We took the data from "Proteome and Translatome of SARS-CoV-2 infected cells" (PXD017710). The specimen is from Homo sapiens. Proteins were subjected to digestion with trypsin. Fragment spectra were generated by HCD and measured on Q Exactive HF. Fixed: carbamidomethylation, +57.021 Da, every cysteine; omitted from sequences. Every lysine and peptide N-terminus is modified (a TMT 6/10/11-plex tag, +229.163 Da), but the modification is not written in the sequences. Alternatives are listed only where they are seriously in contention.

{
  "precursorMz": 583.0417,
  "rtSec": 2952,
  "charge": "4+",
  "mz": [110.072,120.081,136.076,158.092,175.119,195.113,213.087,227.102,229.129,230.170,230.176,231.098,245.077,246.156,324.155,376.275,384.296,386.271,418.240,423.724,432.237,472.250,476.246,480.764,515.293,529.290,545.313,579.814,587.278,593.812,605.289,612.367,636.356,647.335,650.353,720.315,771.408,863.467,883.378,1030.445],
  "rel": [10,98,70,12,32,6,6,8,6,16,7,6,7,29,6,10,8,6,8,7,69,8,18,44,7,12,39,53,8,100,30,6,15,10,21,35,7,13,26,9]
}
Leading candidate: RPEHGGPPELFYDETEAR
Est. probability: 99%
Other possibilities: n/a
Modifications: only the fixed ones | Theoretical neutral mass: 2328.1338 Da | Share of listed intensity explained: 82% | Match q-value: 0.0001 | Measured neutral mass: 2328.138 Da
Marked peaks:
- imm H, 110.072
- imm F, 120.081
- imm Y, 136.076
- y1-17, 158.092
- y1, 175.119
- int(PP), 195.113
- int(ET-18), 213.087
- int(PE), 227.102
- y2-17, 229.129
- whole tag, 230.170
- int(ET), 231.098
- int(DE), 245.077
- y2, 246.156
- int(PPE), 324.155
- b1, 386.271
- b6-17^2+, 423.724
- b6^2+, 432.237
- b7-17^2+, 472.250
- y4, 476.246
- b7^2+, 480.764
- b8^2+, 529.290
- y5-18, 587.278
- b9^2+, 593.812
- y5, 605.289
- b3, 612.367
- b10^2+, 650.353
- y6, 720.315
- b6, 863.467
- y7, 883.378
- y8, 1030.445